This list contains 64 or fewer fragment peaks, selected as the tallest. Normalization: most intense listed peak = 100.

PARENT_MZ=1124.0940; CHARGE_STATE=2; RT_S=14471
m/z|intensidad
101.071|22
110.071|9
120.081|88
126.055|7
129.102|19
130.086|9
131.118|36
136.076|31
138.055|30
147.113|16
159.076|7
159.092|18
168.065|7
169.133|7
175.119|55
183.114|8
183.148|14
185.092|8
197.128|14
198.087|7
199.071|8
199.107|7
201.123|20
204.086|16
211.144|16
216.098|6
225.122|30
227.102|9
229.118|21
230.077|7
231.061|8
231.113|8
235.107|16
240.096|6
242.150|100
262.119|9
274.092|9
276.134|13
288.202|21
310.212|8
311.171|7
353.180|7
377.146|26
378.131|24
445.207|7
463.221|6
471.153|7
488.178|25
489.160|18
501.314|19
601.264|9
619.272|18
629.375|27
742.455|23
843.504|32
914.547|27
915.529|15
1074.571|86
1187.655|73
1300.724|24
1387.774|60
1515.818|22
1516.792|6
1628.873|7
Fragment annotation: 101.071: Imm-Q; 120.081: Imm-F; 175.119: y1+; 183.114: internal SL-H2O; 198.087: internal QS-H2O; 201.123: internal SL; 216.098: internal QS; 225.122: b2-NH3+; 229.118: internal DL; 231.061: internal N(+0.98)D; 242.150: b2+; 276.134: internal QF; 288.202: y2+; 378.131: internal FN(+0.98)D; 501.314: y4+; 601.264: b5-H2O+; 619.272: b5+; 629.375: y5+; 742.455: y6+; 843.504: y7+; 914.547: y8+; 1074.571: y9+; 1187.655: y10+; 1387.774: y12+; 1515.818: y13+
Assignment: IQFN(+0.98)DLQSLLC(+57.02)ATLQNVLR - near certain
Molecular formula: C98H163N27O31S | Precursor error: +0.2 ppm | Share of listed intensity explained: 62% | Bonds covered: 13 of 18 | Protein match: Importin subunit beta-1 (KPNB1, Q14974) | Position in protein: 575-593

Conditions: The sample comes from Homo sapiens. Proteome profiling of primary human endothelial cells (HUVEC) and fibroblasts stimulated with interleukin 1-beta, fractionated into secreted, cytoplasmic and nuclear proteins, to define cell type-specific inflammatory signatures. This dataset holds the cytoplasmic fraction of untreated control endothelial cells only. Sample details: strain: HUVEC (primary human umbilical vein endothelial cells); material: endothelial cells; extract: cytoplasmic protein fraction; treatment: untreated control; method: Q Exactive, data-dependent acquisition, label-free. The protein sample was treated with trypsin for digestion. Peptides were fragmented with HCD.